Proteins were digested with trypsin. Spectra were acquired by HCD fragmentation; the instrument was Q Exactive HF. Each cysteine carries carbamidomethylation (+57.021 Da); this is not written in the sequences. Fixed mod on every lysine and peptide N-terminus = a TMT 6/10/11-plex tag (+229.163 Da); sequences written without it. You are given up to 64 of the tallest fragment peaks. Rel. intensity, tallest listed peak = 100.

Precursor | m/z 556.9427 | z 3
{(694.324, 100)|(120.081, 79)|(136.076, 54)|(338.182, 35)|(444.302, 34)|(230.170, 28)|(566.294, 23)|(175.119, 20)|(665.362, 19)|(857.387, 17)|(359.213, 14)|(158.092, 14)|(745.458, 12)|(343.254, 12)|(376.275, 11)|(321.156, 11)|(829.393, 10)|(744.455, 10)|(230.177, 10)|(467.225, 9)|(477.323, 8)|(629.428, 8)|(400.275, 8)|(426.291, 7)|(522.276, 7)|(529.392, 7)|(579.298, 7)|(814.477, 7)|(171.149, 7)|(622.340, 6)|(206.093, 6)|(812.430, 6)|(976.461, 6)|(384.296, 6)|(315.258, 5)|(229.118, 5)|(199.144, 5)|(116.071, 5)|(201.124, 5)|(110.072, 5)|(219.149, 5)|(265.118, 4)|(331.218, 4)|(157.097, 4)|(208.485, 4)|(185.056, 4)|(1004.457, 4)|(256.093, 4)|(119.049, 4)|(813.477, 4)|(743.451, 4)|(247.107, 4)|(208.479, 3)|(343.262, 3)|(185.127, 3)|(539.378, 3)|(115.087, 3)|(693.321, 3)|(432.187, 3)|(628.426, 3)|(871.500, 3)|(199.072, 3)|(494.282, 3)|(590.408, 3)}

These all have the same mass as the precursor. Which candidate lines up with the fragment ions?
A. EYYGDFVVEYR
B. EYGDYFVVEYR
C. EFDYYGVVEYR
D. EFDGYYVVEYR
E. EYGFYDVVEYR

Answer: B
For the b and y ions, the match counts are 10 for A, 12 for B, 7 for C, 7 for D and 9 for E.

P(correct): 99%
Explained peaks: 120.08: imm. F, 136.08: imm. Y, 158.09: y1-NH3, 171.15: internal VV-CO, 175.12: y1, 199.14: internal VV, 201.12: internal VE-CO, 229.12: internal VE, 230.17: intact tag, 321.16: y2-NH3, 331.22: a1, 338.18: y2, 359.21: b1, 467.23: y3, 494.28: a2, 522.28: b2, 566.29: y4, 579.30: b3, 665.36: y5, 694.32: b4, 812.43: y6, 829.39: a5, 857.39: b5, 976.46: a6, 1004.46: b6